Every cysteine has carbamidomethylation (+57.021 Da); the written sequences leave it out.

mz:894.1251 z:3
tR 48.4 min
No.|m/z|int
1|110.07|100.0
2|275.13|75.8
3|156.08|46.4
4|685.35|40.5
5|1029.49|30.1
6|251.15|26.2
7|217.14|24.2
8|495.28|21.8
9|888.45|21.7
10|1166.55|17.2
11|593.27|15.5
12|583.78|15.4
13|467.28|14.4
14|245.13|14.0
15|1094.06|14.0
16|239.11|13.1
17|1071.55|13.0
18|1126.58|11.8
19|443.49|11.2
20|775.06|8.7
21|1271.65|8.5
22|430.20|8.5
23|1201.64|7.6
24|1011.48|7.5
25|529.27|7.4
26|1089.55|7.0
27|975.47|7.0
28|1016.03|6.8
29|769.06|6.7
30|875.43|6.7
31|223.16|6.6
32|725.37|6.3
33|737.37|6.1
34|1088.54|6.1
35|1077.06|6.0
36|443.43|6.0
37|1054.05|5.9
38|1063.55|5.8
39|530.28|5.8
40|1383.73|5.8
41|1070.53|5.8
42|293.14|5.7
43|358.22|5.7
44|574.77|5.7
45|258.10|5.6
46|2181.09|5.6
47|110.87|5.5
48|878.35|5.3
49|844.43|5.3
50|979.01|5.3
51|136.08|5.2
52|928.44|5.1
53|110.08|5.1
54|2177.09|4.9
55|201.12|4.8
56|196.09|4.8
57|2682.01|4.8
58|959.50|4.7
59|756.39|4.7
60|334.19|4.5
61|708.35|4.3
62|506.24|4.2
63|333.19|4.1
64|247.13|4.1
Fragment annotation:
y1 +H 156.08
y2 +H 293.14
y3 +H 430.20
y4 +V 529.27
y6 +GV 685.35
y8 +QD 928.44
y9 +T 1029.49
y10 +H 1166.55
y10^2+ 583.78
y20^3+ 775.06
b2 +ML 245.13
b3 +L 358.22
b4 +H 495.28
b6 +TE 725.37
b8 +YS 975.47
b9 +L 1088.54
y2-H2O 275.13
y9-H2O 1011.48
y9-H2O^2+ 506.24
y10-H2O^2+ 574.77
b9-H2O 1070.53
b12-H2O 1383.73
a2 217.14
a4 467.28
p-NH3^3+ 888.45
int SL 201.12
int LH-CO 223.16
int HT 239.11
int LH 251.15
immonium H 110.07
immonium Y 136.08
b9 isotope 1089.55
Top hit: MLLHTEYSLLSLLHTQDGVVHHH (almost certain)
Mods: none | Elemental formula: C120H186N34O34S | Calculated monoisotopic mass: 2679.3591 Da | Precursor mass error: -2.1 ppm | From protein: Serine/threonine-protein kinase 40 (STK40, Q8N2I9) | Position in protein: 88-110 | Species: Homo sapiens

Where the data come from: The sample material stems from Homo sapiens. These are HCD spectra.